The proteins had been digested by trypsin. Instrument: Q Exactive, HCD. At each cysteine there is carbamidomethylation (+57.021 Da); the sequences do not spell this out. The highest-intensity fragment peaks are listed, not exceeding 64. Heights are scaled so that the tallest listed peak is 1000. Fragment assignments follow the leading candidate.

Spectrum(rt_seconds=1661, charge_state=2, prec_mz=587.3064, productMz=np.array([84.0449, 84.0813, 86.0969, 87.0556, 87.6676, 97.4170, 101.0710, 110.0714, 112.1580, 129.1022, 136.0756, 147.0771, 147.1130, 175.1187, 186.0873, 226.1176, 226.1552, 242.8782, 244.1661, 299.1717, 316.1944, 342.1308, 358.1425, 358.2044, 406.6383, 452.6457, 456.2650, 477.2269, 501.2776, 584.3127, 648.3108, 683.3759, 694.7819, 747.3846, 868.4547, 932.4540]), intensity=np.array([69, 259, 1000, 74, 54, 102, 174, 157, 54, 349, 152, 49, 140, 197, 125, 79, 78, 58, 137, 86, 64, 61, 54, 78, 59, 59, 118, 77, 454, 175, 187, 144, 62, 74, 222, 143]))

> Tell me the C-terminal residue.
Arginine (R).

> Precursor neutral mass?
Subtract 1.00728 from the m/z and multiply the result by 2: 1172.598 Da.

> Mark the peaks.
175.1187 = y1, 501.2776 = y4, 648.3108 = y5, 747.3846 = y6, 932.4540 = y8, 299.1717 = b4, 584.3127 = y5-CH4SO, 101.0710 = a2, 186.0873 = int. GQ, 226.1176 = int. PQ, 84.0449 = imm. Q-NH3, 86.0969 = imm. L/I

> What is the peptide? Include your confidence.
AGIGQVM(+15.99)PQTR, confident, 99%

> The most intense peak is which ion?
m/z 86.0969, ion imm. L/I, the immonium ion of leucine or isoleucine.

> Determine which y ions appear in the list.
y1, y4, y5, y6 and y8.